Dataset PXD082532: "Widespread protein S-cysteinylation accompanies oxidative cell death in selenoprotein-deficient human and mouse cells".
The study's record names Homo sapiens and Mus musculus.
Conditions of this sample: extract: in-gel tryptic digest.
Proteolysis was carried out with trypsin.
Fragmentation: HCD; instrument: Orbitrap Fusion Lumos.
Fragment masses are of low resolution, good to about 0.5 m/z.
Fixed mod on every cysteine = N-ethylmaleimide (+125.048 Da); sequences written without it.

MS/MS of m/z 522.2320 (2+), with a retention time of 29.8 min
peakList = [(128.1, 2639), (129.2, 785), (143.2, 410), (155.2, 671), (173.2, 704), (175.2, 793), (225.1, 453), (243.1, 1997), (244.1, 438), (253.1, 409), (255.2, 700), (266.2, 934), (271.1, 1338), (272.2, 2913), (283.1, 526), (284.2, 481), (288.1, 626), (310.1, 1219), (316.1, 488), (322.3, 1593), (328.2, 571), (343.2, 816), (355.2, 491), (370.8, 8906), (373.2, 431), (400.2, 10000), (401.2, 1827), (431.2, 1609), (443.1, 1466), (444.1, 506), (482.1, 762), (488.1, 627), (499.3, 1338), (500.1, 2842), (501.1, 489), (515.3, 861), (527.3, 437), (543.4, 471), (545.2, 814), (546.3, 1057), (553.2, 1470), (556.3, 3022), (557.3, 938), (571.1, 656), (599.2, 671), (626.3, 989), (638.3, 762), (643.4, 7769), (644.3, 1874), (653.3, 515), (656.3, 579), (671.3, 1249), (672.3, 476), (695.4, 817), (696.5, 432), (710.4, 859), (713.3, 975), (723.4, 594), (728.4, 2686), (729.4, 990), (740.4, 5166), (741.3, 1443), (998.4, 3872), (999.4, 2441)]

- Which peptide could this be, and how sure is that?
  CSGDGVGAPR
Match probability: 99%

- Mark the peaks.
  y1 at 175.2; y2-NH3 at 255.2; y2 at 272.2; a2 at 288.1; b2 at 316.1; y3 at 343.2; b3-H2O at 355.2; b3 at 373.2; y4 at 400.2; y4 iso1 at 401.2; b4 at 488.1; y5 at 499.3; b5-H2O at 527.3; b5 at 545.2; y6 at 556.3; y6 iso1 at 557.3; b6-H2O at 626.3; y7-H2O at 653.3; y7 at 671.3; y7 iso1 at 672.3; y8-H2O at 710.4; y8 at 728.4; y8 iso1 at 729.4

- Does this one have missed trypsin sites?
  No, none.

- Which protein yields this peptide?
  Protein phosphatase 1G (PPM1G, O15355, Homo sapiens), residues 13 to 22; it is shared, with other genes numbering 1.

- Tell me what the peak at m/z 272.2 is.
  m/z 272.2 represents y2, namely the last 2 residues (PR), charge 1+.